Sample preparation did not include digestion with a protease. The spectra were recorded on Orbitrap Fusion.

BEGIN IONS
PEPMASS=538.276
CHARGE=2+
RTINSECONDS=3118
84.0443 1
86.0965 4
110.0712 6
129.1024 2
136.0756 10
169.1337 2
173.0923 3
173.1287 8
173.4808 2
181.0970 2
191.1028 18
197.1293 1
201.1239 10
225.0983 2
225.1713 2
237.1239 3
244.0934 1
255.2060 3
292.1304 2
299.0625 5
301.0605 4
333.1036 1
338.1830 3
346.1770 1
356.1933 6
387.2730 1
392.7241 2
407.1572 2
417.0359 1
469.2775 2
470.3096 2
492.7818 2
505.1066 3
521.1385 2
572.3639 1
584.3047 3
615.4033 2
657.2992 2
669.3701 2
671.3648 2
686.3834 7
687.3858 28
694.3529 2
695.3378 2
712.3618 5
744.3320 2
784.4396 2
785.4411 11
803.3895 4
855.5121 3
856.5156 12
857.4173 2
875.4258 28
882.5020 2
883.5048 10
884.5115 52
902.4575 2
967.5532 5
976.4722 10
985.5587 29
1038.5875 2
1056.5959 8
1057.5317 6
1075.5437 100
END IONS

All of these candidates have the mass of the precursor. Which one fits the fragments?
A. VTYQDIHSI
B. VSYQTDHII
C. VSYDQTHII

VTYQDIHSI, listed as A. In terms of matched b and y ions, the counts are 8 for A, 1 for B and 1 for C.

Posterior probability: 99%
Identified fragments:
y3+	356.19
y4+	469.28
y5+	584.30
y6+	712.36
y7+	875.43
y8+	976.47
b2+	201.12
b7+	857.42
y3-H2O+	338.18
y6-H2O+	694.35
y6-NH3+	695.34
b3-H2O+	346.18
a2+	173.13
prec+	1075.54
YQD internal	407.16
imm. Q-NH3	84.04
imm. L/I	86.10
imm. H	110.07
imm. Y	136.08